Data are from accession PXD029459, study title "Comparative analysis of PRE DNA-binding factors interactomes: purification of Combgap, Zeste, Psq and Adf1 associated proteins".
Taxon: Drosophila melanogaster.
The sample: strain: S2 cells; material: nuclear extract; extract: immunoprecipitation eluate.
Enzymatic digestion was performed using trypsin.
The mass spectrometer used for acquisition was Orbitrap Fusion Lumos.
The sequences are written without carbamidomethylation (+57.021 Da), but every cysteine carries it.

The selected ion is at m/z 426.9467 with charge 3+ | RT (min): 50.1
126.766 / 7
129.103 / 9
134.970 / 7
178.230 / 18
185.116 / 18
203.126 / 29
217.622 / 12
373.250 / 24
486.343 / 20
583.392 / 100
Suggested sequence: KLQLNVPLVVR (90%)
PTMs: none
Molecular formula: C59H107N17O14
Monoisotopic mass: 1277.8183 Da
Bonds covered: 3 of 10
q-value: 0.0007
Measured neutral mass: 1277.818 Da
Residues the ladder does not order: K1-V6, V9-R11
Fragment annotation: 373.250 y3, 486.343 y4, 583.392 y5